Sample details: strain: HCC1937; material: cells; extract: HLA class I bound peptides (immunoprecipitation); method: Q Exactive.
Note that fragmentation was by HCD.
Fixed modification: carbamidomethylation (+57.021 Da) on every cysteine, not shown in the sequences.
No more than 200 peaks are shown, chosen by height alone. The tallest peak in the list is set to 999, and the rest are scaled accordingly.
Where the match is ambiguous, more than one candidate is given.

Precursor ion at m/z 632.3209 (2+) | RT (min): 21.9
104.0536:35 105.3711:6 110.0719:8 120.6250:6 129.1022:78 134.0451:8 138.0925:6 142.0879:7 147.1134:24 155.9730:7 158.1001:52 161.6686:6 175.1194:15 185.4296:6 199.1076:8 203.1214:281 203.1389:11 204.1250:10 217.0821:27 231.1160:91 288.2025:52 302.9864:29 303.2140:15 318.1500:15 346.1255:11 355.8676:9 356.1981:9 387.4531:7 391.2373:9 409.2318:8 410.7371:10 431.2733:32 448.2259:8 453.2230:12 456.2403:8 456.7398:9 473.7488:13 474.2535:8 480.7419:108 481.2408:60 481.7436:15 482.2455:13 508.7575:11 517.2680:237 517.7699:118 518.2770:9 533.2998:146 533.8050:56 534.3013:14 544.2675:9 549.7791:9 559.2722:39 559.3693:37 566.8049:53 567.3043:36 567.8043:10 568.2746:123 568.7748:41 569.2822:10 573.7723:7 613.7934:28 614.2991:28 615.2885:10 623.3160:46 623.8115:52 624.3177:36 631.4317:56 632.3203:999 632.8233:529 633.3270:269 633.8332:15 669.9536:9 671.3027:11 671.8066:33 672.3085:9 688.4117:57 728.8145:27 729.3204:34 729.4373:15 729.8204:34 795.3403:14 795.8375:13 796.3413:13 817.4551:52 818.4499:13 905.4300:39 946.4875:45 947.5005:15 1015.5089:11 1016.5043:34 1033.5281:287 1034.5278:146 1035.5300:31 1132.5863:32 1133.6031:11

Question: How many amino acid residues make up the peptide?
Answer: A total of 10 residues.

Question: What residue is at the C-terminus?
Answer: K = lysine.

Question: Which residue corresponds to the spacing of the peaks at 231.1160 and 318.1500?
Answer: The spacing comes out at 87.0340. That corresponds to serine (S), residue mass 87.0320.

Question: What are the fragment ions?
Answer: 147.1134 y1 | 303.2140 y2 | 431.2733 y3 | 559.3693 y4 | 688.4117 y5 | 817.4551 y6 | 409.2318 y6 2+ | 946.4875 y7 | 473.7488 y7 2+ | 1033.5281 y8 | 517.2680 y8 2+ | 1132.5863 y9 | 566.8049 y9 2+ | 231.1160 b2 | 318.1500 b3 | 559.2722 b9 2+ | 129.1022 y1-H2O | 1015.5089 y8-H2O | 1016.5043 y8-NH3 | 508.7575 y8-NH3 2+ | 203.1214 a2 | 623.3160 parent-H2O 2+ | 623.8115 parent-NH3 2+ | 632.3203 parent 2+ | 217.0821 internal-SE | 346.1255 internal-SEE | 104.0536 imm. M | 204.1250 a2 13C | 474.2535 y7 2+ 13C | 517.7699 y8 2+ 13C | 567.3043 y9 2+ 13C | 567.8043 y9 2+ 13C2 | 624.3177 parent-NH3 2+ 13C | 632.8233 parent 2+ 13C | 633.3270 parent 2+ 13C2 | 633.8332 parent 2+ 13C3 | 1034.5278 y8 13C | 1035.5300 y8 13C2

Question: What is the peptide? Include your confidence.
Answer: MVSEEEKQRK
Est. probability: 0.99

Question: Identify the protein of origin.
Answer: Coiled-coil domain-containing protein 43 (CCDC43, Q96MW1), residues 119 to 128.

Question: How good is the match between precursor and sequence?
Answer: The expected m/z is 632.3217, making the error -1.3 ppm.

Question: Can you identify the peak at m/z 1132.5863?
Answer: The peak at m/z 1132.5863 is the ion y9, which here means the last 9 residues (VSEEEKQRK), charge 1+.